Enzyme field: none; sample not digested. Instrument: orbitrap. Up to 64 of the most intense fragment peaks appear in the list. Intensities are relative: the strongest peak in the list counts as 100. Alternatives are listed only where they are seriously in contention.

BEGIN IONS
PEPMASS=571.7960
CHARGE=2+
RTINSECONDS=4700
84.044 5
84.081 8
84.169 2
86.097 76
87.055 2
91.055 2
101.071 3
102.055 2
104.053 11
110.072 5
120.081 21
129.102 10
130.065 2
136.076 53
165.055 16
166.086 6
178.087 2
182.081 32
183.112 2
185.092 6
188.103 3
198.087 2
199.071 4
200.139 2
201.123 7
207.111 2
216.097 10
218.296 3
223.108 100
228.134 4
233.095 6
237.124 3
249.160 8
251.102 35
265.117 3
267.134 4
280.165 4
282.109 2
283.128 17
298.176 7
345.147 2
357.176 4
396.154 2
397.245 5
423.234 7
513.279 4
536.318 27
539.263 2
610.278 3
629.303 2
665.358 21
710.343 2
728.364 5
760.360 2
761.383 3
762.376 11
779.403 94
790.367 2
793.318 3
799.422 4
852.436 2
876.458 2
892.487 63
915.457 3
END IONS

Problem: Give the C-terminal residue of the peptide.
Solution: Phenylalanine (F)

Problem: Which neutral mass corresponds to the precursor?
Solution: 1141.577 Da, calculated as (m/z − 1.00728) × 2.

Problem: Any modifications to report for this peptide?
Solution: No.

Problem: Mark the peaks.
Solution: y1 at 166.086, y2 at 267.134, y3 at 423.234, y4 at 536.318, y5 at 665.358, y6 at 779.403, y7 at 892.487, b2 at 251.102, b7 at 876.458, y6-NH3 at 762.376, b2-H2O at 233.095, a2 at 223.108, int(IN-CO) at 200.139, int(IN) at 228.134, int(INE) at 357.176, int(NELR) at 513.279, Imm-E-H2O at 84.044, Imm-L/I at 86.097, Imm-N at 87.055, Imm-E at 102.055, Imm-F at 120.081, Imm-Y at 136.076

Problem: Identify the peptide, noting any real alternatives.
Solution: SYINELRTF
Probability correct: 0.99

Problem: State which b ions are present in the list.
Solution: b2 and b7.

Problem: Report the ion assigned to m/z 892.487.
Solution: Ion y7 is the peak at m/z 892.487: the last 7 residues (INELRTF), charge 1+.